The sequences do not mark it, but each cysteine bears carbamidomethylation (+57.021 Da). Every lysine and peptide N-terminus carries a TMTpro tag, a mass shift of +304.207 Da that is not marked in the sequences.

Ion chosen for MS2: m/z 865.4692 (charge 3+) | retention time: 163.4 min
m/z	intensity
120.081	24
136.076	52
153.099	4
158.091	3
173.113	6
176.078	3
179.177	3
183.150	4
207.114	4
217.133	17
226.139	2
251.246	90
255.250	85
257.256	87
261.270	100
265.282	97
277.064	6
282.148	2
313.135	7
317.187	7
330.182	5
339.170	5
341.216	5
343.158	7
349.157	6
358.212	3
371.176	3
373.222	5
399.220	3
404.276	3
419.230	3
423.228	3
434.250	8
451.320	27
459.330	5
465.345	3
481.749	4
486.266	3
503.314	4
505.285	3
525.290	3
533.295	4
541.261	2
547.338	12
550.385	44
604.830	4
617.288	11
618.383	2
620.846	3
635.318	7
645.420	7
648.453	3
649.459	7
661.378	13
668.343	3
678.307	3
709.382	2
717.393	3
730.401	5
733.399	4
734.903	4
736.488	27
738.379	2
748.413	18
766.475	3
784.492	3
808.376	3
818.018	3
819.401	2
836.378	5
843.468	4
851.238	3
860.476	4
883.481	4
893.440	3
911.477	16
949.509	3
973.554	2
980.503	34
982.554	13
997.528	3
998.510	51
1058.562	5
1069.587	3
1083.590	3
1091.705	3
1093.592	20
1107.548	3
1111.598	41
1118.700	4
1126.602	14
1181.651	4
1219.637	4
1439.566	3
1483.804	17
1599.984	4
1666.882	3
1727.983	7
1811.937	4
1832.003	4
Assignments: 120.081 -> F immonium | 136.076 -> Y immonium | 358.212 -> internal-IPF | 434.250 -> b1 | 451.320 -> y1 | 547.338 -> b2 | 550.385 -> y2 | 617.288 -> internal-PFLGSD | 649.459 -> y3 | 661.378 -> b3 | 730.401 -> b4-H2O | 733.399 -> y11-H2O^2 | 736.488 -> y4 | 748.413 -> b4 | 883.481 -> a5 | 911.477 -> b5 | 980.503 -> b6-H2O | 982.554 -> y6 | 998.510 -> b6 | 1069.587 -> y7 | 1093.592 -> b7-H2O | 1111.598 -> b7 | 1126.602 -> y8 | 1483.804 -> y11 | 1666.882 -> y13-NH3
What it could be:
  ELNSYSIPFLGSDMSVVK [99%]
Calculated monoisotopic mass: 2593.3959 Da; Mass error: -3.9 ppm; Cleavages seen: 14 of 17; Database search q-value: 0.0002; Precursor neutral mass: 2593.386 Da

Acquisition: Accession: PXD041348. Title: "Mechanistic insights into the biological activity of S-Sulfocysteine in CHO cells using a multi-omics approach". In terms of species, the sample is from Cricetulus griseus. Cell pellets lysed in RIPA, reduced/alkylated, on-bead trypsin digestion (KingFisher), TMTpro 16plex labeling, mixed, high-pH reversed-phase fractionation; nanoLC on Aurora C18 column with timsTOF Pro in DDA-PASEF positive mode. Sample details: run type: fraction series; strain: CHO-K1 GS; material: cells; extract: tryptic peptides, high pH reversed-phase fraction; fraction: fraction 3. Proteins were subjected to digestion with trypsin. Mass spectrometer used: timsTOF Pro.